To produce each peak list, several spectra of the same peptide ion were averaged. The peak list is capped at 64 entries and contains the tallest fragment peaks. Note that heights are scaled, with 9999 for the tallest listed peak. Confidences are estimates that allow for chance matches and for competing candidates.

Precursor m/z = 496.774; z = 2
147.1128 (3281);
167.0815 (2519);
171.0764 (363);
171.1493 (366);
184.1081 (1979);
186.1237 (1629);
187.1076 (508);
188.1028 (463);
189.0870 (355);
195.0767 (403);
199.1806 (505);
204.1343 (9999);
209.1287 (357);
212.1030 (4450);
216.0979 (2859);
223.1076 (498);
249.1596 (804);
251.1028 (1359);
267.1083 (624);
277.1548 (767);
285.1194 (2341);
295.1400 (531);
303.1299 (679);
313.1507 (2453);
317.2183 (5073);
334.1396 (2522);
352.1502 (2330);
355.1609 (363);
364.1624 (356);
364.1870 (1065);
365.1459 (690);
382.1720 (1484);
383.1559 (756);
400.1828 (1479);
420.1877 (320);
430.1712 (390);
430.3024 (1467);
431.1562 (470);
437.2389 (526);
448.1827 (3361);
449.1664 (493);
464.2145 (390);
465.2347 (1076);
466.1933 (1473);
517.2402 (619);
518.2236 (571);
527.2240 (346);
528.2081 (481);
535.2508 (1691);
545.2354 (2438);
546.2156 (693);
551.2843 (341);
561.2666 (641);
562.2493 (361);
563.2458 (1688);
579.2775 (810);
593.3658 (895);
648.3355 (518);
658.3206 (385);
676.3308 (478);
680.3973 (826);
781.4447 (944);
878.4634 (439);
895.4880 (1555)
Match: PNTSYIIGK (99%)
PTMs: none
Elemental formula: C45H73N11O14
Monoisotopic mass: 991.5338 Da
From protein: Complement C3 (C3, P01027)
Residues: 1616-1624
Species: Mus musculus
Explained peaks: y1 = 147.1128 | int(TS-H2O) = 171.0764 | a2 = 184.1081 | y2-H2O = 186.1237 | y2-NH3 = 187.1076 | int(NT-CO) = 188.1028 | int(TS) = 189.0870 | b2-NH3 = 195.0767 | y2 = 204.1343 | b2 = 212.1030 | int(NT) = 216.0979 | int(SY-CO) = 223.1076 | int(YI-CO) = 249.1596 | int(SY) = 251.1028 | int(YI) = 277.1548 | int(NTS-H2O) = 285.1194 | b3-H2O = 295.1400 | int(NTS) = 303.1299 | b3 = 313.1507 | y3 = 317.2183 | int(TSY-H2O) = 334.1396 | int(TSY) = 352.1502 | int(SYI) = 364.1870 | b4-H2O = 382.1720 | b4-NH3 = 383.1559 | b4 = 400.1828 | y4 = 430.3024 | int(TSYI) = 465.2347 | int(NTSY) = 466.1933 | a5 = 535.2508 | b5-H2O = 545.2354 | b5-NH3 = 546.2156 | b5 = 563.2458 | y5 = 593.3658 | a6 = 648.3355 | b6-H2O = 658.3206 | b6 = 676.3308 | y6 = 680.3973 | y7 = 781.4447 | y8-NH3 = 878.4634 | y8 = 895.4880

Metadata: The sample was obtained from Mus musculus. Method used for fragmentation: HCD.